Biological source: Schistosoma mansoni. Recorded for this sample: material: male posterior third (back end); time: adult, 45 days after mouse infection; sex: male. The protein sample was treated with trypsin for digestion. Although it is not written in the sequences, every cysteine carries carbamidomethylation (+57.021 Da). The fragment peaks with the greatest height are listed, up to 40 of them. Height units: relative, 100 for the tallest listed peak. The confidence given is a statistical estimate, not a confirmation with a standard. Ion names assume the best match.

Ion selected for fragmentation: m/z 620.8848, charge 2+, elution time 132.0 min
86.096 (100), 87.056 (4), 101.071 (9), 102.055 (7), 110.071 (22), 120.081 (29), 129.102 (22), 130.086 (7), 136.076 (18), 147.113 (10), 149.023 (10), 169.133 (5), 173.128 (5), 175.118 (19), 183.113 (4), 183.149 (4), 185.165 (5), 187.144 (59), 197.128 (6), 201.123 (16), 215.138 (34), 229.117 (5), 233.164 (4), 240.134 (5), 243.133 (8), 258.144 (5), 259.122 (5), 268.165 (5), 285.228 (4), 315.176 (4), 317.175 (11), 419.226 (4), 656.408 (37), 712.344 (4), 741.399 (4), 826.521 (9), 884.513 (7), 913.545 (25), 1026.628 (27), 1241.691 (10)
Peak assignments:
- 175.118: y1 +R
- 656.408: y6
- 913.545: y9 +SGL
- 1026.628: y10 +L
- 215.138: b2 +TI
- 197.128: b2-H2O
- 187.144: a2
- 173.128: int LS-CO
- 183.113: int LS-H2O
- 201.123: int LS
- 240.134: int LSG-H2O
- 258.144: int LSG
- 268.165: int GLP
- 86.096: imm(L/I)
Best match: TILSGLPVALTR
Match probability: 90%
Molecular formula: C56H101N15O16
Theoretical neutral mass: 1239.7551 Da
Error: -0.0 ppm
Cleavages seen: 4 of 11
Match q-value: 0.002
Taxon: Schistosoma mansoni
Precursor neutral mass: 1239.755 Da